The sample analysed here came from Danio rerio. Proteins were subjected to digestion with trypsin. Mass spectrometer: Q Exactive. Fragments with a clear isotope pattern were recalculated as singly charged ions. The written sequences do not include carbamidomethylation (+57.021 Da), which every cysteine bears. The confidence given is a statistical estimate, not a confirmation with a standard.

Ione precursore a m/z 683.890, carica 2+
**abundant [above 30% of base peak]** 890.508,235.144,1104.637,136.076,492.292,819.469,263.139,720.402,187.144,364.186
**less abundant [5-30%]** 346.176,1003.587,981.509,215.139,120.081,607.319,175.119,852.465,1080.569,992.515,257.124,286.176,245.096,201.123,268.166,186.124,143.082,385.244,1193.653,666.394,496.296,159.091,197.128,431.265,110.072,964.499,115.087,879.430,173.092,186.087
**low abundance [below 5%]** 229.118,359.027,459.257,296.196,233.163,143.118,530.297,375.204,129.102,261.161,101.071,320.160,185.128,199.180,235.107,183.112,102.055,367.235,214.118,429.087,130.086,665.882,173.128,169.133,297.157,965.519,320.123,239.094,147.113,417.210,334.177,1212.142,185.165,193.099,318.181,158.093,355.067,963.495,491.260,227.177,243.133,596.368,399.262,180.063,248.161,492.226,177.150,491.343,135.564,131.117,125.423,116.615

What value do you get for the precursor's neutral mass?
1365.765 Da, which is the difference m/z − 1.00728 multiplied by 2.

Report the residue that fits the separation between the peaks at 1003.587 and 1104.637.
The residue mass of threonine (T) is 101.048, which matches the gap of 101.050.

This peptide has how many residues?
12 amino acid residues.

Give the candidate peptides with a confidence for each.
YVTIAVLDGFLR
Probability correct: 99%

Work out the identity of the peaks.
y1 175.12, y4 492.29, y5 607.32, y6 720.40, y7 819.47, y8 890.51, y9 1003.59, y10 1104.64, b2 263.14, b3 364.19, y1-17 158.09, b3-18 346.18, b4-18 459.26, b5-18 530.30, a2 235.14, internal-VT-28 173.13, internal-VT-18 183.11, internal-IA 185.13, internal-TI-28 187.14, internal-TI-18 197.13, internal-VT 201.12, internal-TI 215.14, internal-LD 229.12, internal-FL-28 233.16, internal-FL 261.16, internal-TIA-18 268.17, internal-TIA 286.18, internal-GFL 318.18, internal-DGF 320.12, internal-VTIA 385.24, immonium F 120.08, immonium Y 136.08

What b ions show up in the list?
b2 and b3.

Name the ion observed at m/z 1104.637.
The peak at m/z 1104.637 comes from y10, that is, the last 10 residues (TIAVLDGFLR), charge 1+.

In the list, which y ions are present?
y1, y4, y5, y6, y7, y8, y9 and y10.

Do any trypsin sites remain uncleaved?
No, none.